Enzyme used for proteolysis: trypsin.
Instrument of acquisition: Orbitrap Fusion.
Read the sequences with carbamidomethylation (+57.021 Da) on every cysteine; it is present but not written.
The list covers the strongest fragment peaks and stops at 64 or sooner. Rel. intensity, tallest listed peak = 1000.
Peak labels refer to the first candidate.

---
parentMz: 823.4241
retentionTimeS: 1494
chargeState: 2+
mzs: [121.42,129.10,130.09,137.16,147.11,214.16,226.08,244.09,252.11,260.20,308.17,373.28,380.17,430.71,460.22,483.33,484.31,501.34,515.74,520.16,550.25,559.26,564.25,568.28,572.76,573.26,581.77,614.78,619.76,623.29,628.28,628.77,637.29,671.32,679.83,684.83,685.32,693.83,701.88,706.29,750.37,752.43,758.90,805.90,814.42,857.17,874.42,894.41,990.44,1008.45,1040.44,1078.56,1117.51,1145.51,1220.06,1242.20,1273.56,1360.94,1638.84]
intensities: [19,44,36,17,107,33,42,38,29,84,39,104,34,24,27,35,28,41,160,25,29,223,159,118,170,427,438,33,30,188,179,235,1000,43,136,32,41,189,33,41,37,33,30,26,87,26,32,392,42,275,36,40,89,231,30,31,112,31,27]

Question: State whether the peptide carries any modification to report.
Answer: None to report.

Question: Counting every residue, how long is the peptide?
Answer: 14 residues long.

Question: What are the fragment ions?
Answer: 147.11 -> y1 +K, 260.20 -> y2 +L, 373.28 -> y3 +I, 501.34 -> y4 +Q, 752.43 -> y6 +NH, 1078.56 -> y9 +PND, 701.88 -> y12²⁺ +PAR, 758.90 -> y13²⁺ +N, 244.09 -> b2 +EN, 568.28 -> b5 +PAR, 894.41 -> b8 +PND, 1008.45 -> b9 +N, 1145.51 -> b10 +H, 573.26 -> b10²⁺, 1273.56 -> b11 +Q, 637.29 -> b11²⁺, 693.83 -> b12²⁺ +I, 750.37 -> b13²⁺ +L, 129.10 -> y1-H2O, 130.09 -> y1-NH3, 483.33 -> y4-H2O, 484.31 -> y4-NH3, 226.08 -> b2-H2O, 990.44 -> b9-H2O, 564.25 -> b10-H2O²⁺, 628.28 -> b11-H2O²⁺, 628.77 -> b11-NH3²⁺, 684.83 -> b12-H2O²⁺, 685.32 -> b12-NH3²⁺, 1117.51 -> a10, 814.42 -> parent-H2O²⁺, 252.11 -> internal NH, 380.17 -> internal NHQ, 706.29 -> internal PNDNHQ

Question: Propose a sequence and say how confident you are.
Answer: ENPARPNDNHQILK
Certainty: near certain, 99%
Also possible: n/a

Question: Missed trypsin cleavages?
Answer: It has none.

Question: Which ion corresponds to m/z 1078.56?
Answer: Identity of m/z 1078.56: y9 - the last 9 residues (PNDNHQILK), charge 1+.